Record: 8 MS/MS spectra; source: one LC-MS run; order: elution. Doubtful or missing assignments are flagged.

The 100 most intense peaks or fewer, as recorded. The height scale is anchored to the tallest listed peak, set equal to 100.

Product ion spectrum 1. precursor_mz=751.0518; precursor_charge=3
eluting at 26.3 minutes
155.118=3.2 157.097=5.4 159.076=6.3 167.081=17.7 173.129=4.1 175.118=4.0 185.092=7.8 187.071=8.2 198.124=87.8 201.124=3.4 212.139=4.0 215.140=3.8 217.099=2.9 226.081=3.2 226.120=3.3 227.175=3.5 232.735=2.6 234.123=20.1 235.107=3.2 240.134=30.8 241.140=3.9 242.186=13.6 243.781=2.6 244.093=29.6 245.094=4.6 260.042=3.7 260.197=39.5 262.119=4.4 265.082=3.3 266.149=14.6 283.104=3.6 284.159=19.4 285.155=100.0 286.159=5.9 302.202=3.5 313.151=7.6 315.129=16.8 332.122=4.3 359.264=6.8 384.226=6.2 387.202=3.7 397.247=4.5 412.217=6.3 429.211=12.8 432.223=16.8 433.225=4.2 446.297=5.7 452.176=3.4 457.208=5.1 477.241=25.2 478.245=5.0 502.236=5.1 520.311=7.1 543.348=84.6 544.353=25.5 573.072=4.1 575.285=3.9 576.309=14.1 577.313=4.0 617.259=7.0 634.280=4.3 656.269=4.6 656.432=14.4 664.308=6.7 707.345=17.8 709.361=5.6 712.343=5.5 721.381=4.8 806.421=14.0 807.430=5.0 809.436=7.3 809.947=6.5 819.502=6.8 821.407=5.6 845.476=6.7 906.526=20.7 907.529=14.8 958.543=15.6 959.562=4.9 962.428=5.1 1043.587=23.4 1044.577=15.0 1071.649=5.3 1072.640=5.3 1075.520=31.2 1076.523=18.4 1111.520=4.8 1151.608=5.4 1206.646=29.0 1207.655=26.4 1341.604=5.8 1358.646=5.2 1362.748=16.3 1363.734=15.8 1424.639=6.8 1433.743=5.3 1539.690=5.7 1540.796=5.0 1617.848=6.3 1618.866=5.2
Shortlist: {"(cam)-INFSDPSAGVYHSYIPSVLK": 0.75}
Assignments:
m/z 215.140: y4-NH3^2
m/z 242.186: y2-H2O
m/z 260.197: y2
m/z 266.149: int. PSV-H2O
m/z 284.159: int. PSV
m/z 285.155: b2
m/z 286.159: b2 13C
m/z 313.151: int. PSAG
m/z 359.264: y3
m/z 397.247: int. IPSV
m/z 412.217: int. PSAGV
m/z 432.223: b3
m/z 433.225: b3 13C
m/z 446.297: y4
m/z 543.348: y5
m/z 544.353: y5 13C
m/z 575.285: int. PSAGVY
m/z 617.259: b5-NH3
m/z 634.280: b5
m/z 656.432: y6
m/z 664.308: b12-H2O^2
m/z 809.436: y15^2
m/z 809.947: y15^2 13C
m/z 819.502: y7
m/z 906.526: y8
m/z 907.529: y8 13C
m/z 1043.587: y9
m/z 1044.577: y9 13C
m/z 1206.646: y10
m/z 1207.655: y10 13C
m/z 1362.748: y12
m/z 1363.734: y12 13C
m/z 1617.848: y15
m/z 1618.866: y15 13C

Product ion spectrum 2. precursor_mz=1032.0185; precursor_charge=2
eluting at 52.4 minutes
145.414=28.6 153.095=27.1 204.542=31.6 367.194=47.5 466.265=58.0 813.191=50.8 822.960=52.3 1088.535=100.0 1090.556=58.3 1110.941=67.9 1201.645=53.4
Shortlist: {"GLSNQQYAIN(deam)GFGFVVGYK": 0.80}
Assignments:
m/z 367.194: y3
m/z 466.265: y4
m/z 1088.535: y10
m/z 1090.556: b10
m/z 1201.645: y11

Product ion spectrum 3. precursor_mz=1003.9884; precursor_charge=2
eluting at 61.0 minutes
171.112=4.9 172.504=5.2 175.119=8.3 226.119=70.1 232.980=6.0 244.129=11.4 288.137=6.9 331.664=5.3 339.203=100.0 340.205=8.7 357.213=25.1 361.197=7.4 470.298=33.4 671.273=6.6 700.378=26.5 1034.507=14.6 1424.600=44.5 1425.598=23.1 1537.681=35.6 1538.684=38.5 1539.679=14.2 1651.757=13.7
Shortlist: {"(cam)-VSLIIC(cam)DDGNYPEIWR": 0.70}
Assignments:
m/z 175.119: y1
m/z 226.119: b2-H2O
m/z 244.129: b2
m/z 339.203: b3-H2O
m/z 340.205: b3-H2O 13C
m/z 357.213: b3
m/z 361.197: y2
m/z 470.298: b4
m/z 700.378: y5
m/z 1034.507: y8
m/z 1424.600: y11
m/z 1425.598: y11 13C
m/z 1537.681: y12
m/z 1538.684: y12 13C
m/z 1539.679: y12 13C2

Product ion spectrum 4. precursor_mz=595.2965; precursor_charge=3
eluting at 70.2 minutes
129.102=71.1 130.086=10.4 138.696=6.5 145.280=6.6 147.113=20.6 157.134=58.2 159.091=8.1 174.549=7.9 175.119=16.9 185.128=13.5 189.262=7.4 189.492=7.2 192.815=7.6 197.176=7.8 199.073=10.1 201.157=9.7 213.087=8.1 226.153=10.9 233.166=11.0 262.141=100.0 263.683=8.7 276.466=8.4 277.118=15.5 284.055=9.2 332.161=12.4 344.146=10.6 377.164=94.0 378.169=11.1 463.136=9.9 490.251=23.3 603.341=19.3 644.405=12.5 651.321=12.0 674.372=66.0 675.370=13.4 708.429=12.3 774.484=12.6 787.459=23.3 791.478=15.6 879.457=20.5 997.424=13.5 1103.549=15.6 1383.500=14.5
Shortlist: {"FEQNTETFLALLN(deam)DK": 0.99}
Mods: deamidation on N13
Share of listed intensity explained: 66%
Cleavages seen: 8 of 14
Assignments:
m/z 129.102: y1-H2O
m/z 130.086: y1-NH3
m/z 147.113: y1
m/z 157.134: int. LA-CO
m/z 185.128: int. LA
m/z 262.141: y2
m/z 277.118: b2
m/z 344.146: int. LN(deam)D
m/z 377.164: y3
m/z 378.169: int. ETF
m/z 490.251: y4
m/z 603.341: y5
m/z 674.372: y6
m/z 675.370: y6 13C
m/z 787.459: y7
m/z 997.424: b8

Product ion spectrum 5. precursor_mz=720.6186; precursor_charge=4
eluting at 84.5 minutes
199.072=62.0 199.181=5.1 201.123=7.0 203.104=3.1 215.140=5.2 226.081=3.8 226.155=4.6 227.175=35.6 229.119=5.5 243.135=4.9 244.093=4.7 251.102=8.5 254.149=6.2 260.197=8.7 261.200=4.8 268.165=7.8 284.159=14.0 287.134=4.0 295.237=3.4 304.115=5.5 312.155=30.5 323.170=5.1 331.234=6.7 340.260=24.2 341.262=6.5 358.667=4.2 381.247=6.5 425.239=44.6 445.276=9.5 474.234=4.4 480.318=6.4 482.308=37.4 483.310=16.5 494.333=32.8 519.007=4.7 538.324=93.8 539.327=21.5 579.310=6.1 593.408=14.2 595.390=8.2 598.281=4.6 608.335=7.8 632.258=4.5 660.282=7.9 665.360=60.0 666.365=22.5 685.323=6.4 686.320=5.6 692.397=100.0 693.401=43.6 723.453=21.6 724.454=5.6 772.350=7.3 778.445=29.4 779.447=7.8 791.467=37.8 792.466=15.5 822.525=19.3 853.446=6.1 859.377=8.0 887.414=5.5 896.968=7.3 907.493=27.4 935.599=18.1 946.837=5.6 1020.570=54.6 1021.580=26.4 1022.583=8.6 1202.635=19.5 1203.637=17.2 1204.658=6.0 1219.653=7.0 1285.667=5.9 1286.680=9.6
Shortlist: {"KDMPLIPGVSSSSEVMQ(deam)ALELGYNALK as its M+1 isotope": 0.60, "KDMPLIPGVSSSSEVMQALELGYNALK as its M+2 isotope": 0.30}
Deamidation and a 13C precursor both add about 1 Da.
Assignments (first sequence):
m/z 254.149: int. PGV
m/z 260.197: y2
m/z 268.165: int. IPG
m/z 304.115: int. SSE
m/z 331.234: y3
m/z 381.247: int. LIPG
m/z 445.276: y4
m/z 608.335: y5
m/z 665.360: y6
m/z 666.365: y6 13C
m/z 778.445: y7
m/z 779.447: y7 13C
m/z 907.493: y8
m/z 1020.570: y9
m/z 1021.580: y9 13C
m/z 1022.583: y9 13C2
m/z 1202.635: y11-H2O
m/z 1203.637: y11-H2O 13C
m/z 1204.658: y11-H2O 13C2

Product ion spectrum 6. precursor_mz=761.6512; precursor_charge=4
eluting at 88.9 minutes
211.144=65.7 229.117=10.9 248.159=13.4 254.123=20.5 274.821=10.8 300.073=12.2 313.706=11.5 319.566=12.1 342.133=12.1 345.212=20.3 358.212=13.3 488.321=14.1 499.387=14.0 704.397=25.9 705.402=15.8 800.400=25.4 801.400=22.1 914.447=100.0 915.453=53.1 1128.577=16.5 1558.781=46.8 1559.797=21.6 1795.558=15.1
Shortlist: {"(cam)-NRPLFDNLTPLFPDEPIKLEYEPTK": 0.25, "NRPLFD(cam)NLTPLFPDEPIKLEYEPTK": 0.05}
Too few site-determining ions to place the modification firmly.
Assignments (first sequence):
m/z 211.144: int. PL
m/z 229.117: y4-NH3^2
m/z 248.159: y2
m/z 342.133: int. PDE
m/z 345.212: y3
m/z 358.212: int. PLF
m/z 800.400: b6
m/z 801.400: b6 13C
m/z 914.447: b7
m/z 915.453: b7 13C
m/z 1128.577: b9
m/z 1558.781: y13
m/z 1559.797: y13 13C

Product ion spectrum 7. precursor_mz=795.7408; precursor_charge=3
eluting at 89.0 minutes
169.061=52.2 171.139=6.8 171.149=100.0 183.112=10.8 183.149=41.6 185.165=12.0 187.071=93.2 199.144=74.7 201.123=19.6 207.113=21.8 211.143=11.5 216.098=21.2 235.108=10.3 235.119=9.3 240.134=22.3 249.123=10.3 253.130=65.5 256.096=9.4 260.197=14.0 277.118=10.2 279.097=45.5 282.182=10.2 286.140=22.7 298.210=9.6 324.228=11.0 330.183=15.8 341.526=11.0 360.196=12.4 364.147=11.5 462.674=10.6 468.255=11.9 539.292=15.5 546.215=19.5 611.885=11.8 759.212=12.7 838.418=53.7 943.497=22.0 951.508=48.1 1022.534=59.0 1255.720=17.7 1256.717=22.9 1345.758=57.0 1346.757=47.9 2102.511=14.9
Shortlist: {"EGVYDLSFEPILALNANASKPH": 0.90}
Mods: none
Share of listed intensity explained: 65%
Cleavages seen: 9 of 21
Assignments:
m/z 169.061: b2-H2O
m/z 183.112: int. LS-H2O
m/z 183.149: int. PI-CO
m/z 187.071: b2
m/z 201.123: int. LS
m/z 207.113: int. SF-CO
m/z 211.143: int. PI
m/z 235.108: int. SF
m/z 235.119: y2-H2O
m/z 249.123: int. FE-CO
m/z 253.130: y2
m/z 277.118: int. FE
m/z 279.097: int. YD
m/z 286.140: b3
m/z 298.210: int. ILA
m/z 324.228: int. PIL
m/z 364.147: int. SFE
m/z 468.255: y4
m/z 539.292: y5
m/z 546.215: b5-H2O
m/z 838.418: y8
m/z 951.508: y9
m/z 1022.534: y10
m/z 1345.758: y13
m/z 1346.757: y13 13C

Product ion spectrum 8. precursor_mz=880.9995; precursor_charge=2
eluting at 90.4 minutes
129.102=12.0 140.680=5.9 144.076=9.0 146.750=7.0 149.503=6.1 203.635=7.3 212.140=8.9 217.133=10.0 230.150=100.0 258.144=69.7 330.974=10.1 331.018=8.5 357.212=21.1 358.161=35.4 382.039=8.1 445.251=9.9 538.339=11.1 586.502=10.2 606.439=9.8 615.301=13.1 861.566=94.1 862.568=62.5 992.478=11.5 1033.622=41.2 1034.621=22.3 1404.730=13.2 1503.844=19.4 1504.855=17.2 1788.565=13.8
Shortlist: {"(cam)-SIVEEIGDPLIHIIR": 0.30}
Assignments:
m/z 230.150: a2
m/z 258.144: b2
m/z 357.212: b3
m/z 358.161: int. VEE
m/z 538.339: y4
m/z 615.301: b5
m/z 861.566: y7
m/z 862.568: y7 13C
m/z 1033.622: y9
m/z 1034.621: y9 13C
m/z 1503.844: y13
m/z 1504.855: y13 13C

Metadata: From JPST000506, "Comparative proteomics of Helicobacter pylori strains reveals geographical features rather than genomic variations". Sample conditions: organism: Helicobacter pylori. The digest was prepared with trypsin.